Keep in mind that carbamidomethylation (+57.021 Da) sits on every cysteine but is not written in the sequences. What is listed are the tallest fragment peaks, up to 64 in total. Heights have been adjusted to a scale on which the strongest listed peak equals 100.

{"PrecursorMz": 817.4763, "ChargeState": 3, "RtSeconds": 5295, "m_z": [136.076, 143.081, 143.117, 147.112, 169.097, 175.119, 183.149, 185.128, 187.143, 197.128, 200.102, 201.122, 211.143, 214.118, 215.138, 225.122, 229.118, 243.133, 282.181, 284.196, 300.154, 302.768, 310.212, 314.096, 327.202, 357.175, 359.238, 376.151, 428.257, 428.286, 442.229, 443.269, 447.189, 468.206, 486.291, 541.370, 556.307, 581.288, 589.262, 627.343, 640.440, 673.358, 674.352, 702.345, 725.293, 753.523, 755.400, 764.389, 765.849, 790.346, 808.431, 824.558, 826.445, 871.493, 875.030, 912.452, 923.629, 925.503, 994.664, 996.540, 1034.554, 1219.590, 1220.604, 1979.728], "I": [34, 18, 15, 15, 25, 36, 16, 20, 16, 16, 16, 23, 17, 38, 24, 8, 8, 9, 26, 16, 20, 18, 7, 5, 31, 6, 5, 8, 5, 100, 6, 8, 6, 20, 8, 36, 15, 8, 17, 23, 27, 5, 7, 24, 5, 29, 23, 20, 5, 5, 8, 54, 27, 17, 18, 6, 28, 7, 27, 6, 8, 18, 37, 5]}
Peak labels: 147.112 y1; 428.286 y4; 541.370 y5; 640.440 y6; 753.523 y7; 824.558 y8; 923.629 y9; 994.664 y10; 875.030 y18^2; 143.081 b2; 214.118 b3; 327.202 b4; 442.229 b5; 589.262 b6; 702.345 b7; 764.389 b16^2; 674.352 a7; 169.097 int PA; 183.149 int IP-CO; 185.128 int AL; 200.102 int AQ; 201.122 int LN(deam)-CO; 211.143 int IP; 229.118 int LN(deam); 282.181 int LPA; 284.196 int VAL; 300.154 int ALN(deam); 310.212 int VLP; 376.151 int LN(deam)M(ox); 447.189 int ALN(deam)M(ox); 556.307 int PTKTGA
Call: AAALN(deam)M(ox)IPTKTGAAQAVALVLPALK, probability 99%
PTMs: deamidation on N5 and oxidation on M6; Formula: C110H192N28O32S; Calculated monoisotopic mass: 2449.3978 Da; Share of listed intensity explained: 62%; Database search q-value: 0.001

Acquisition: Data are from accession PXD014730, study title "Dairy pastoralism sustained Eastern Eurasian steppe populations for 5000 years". enzyme=trypsin. Spectra were acquired on Q Exactive.